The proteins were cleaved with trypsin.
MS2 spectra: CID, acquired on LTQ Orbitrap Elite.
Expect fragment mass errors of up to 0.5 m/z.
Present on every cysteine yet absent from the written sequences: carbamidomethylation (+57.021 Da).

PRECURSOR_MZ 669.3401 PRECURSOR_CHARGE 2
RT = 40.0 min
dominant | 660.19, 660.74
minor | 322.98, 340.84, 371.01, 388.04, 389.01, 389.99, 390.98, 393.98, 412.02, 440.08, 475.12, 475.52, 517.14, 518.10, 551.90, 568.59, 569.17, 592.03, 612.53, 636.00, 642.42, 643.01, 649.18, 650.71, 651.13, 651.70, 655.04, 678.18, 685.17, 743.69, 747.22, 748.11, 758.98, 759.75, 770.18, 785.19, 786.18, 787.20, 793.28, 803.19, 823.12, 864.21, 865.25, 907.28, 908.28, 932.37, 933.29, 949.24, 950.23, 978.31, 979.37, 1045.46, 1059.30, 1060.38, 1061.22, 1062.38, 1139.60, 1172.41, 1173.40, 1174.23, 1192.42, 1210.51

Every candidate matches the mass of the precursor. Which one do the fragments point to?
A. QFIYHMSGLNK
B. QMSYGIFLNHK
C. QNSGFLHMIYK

Option A.

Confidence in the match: strong
Matched peaks: 518.10 y5 | 649.18 y6 | 786.18 y7 | 949.24 y8 | 475.12 y8²⁺ | 1062.38 y9 | 907.28 b7 | 932.37 y8-NH3 | 1045.46 y9-NH3 | 1192.42 y10-NH3 | 371.01 b3-H2O | 803.19 b6-NH3 | 1059.30 b9-H2O | 1060.38 b9-NH3 | 660.19 precursor-H2O²⁺ | 787.20 y7 13C | 908.28 b7 13C | 950.23 y8 13C